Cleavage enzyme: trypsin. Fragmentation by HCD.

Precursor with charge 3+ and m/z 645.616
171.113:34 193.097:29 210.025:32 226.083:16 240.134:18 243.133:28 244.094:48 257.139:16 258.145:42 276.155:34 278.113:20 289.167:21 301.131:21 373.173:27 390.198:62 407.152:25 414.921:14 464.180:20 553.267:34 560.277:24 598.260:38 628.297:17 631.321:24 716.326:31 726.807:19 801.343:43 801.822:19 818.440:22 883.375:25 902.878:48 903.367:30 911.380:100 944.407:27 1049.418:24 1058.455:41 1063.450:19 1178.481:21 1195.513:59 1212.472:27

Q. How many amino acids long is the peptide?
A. Its length is 15 residues.

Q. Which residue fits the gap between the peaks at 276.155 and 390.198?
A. Observed 114.043, residue mass 114.043, matched to asparagine (N).

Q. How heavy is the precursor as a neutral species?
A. 1933.826 Da, found by subtracting 1.00728 from the m/z and multiplying the difference by 3.

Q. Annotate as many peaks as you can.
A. 276.16 [y2 +EK], 390.20 [y3 +N], 553.27 [y4 +Y], 716.33 [y5 +Y], 944.41 [y7 +NN], 1058.46 [y8 +N], 1195.51 [y9 +H], 598.26 [y9++], 801.34 [y12++ +NEY], 911.38 [y14++ +GY], 171.11 [b2 +IG], 258.15 [y2-H2O], 373.17 [y3-NH3], 1178.48 [y9-NH3], 226.08 [NE-H2O internal], 244.09 [NE internal], 278.11 [YN internal], 301.13 [YH internal], 464.18 [GYNE internal]

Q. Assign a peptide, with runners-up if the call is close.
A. IGYNEYHNNNYYNEK
ID confidence: very strong, 99%

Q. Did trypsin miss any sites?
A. None.